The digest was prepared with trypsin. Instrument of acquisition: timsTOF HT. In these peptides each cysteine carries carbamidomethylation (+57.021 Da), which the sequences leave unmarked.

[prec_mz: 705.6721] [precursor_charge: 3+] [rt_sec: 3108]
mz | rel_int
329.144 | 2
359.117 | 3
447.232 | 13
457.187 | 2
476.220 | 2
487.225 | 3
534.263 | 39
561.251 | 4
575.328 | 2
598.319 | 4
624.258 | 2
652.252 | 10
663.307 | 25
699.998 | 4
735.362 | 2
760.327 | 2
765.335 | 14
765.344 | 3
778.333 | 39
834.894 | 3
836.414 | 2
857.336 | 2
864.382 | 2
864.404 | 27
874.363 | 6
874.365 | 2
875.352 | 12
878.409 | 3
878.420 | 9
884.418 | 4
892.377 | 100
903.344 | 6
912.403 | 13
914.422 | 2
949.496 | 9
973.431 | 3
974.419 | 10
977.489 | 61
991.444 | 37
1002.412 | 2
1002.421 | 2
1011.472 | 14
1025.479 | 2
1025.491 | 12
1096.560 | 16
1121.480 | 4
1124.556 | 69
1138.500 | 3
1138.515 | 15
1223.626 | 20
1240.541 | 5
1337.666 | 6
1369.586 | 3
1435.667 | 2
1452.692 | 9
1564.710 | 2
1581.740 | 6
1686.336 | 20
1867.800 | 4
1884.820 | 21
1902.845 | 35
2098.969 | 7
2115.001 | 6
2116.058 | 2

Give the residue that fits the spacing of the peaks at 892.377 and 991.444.
Observed difference: 99.067. Matching residue: valine (V). Residue mass: 99.068.

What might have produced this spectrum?
VIPHQCELFVNDESGTNR (99%)

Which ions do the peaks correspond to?
447.232 y4, 534.263 y5, 663.307 y6, 778.333 y7, 892.377 y8, 991.444 y9, 1138.515 y10, 1902.845 y16, 575.328 b5, 735.362 b6, 864.404 b7, 977.489 b8, 1124.556 b9, 1223.626 b10, 1337.666 b11, 1452.692 b12, 1581.740 b13, 834.894 b14 2+, 760.327 y7-H2O, 874.365 y8-H2O, 875.352 y8-NH3, 973.431 y9-H2O, 974.419 y9-NH3, 487.225 y9-H2O 2+, 1121.480 y10-NH3, 561.251 y10-NH3 2+, 1884.820 y16-H2O, 1435.667 b12-NH3, 1564.710 b13-NH3, 836.414 a7, 949.496 a8, 1096.560 a9, 699.998 parent-NH3 3+, 2115.001 parent, 329.144 int(VND), 652.252 int(PHQCE), 765.335 int(PHQCEL)

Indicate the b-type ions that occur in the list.
b5, b6, b7, b8, b9, b10, b11, b12, b13 and b14.

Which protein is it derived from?
Uncharacterized protein (A0A6M4B9Q4, Pseudomonas phage), residues 58 to 75.

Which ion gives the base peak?
Identity of m/z 892.377: y8 - the last 8 residues (NDESGTNR), charge 1+.

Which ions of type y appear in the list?
y4, y5, y6, y7, y8, y9, y10 and y16.